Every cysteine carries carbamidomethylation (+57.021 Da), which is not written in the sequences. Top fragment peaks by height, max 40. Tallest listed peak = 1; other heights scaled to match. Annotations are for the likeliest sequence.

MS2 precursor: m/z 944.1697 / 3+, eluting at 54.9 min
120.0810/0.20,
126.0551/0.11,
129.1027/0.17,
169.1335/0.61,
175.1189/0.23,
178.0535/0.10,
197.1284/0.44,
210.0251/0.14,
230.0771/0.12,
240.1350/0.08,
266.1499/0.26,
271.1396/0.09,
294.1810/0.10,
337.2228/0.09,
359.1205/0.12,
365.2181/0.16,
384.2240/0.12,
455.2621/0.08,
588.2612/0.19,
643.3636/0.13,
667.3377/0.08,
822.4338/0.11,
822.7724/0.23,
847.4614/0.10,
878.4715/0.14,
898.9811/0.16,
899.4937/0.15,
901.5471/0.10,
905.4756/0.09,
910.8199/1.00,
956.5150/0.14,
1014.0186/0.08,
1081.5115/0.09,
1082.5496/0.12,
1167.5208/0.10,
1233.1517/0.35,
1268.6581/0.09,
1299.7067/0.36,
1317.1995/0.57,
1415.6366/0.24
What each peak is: 910.8199: y26+++, 169.1335: a2, 1317.1995: y25++, 197.1284: b2, 1233.1517: y23++, 266.1499: int PPA, 175.1189: y1, 120.0810: imm(F), 365.2181: b4, 898.9811: y17++, 956.5150: y18++, 1082.5496: y11, 294.1810: b3, 1268.6581: y24++, 337.2228: a4, 1014.0186: y19++
Assignment: VPPAPVNKDDFALVQRPGPGLSQEAAR with an M+1 precursor
ID confidence: 0.90
Bond coverage: 9 of 26 | Stretches of unproven order: P5-K8, F11-R16, P17-A26

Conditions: Biological source: Homo sapiens. The sample: material: colon tissue; method: LC-MS/MS, Q Exactive HF. Digestion: trypsin. Fragmentation | HCD.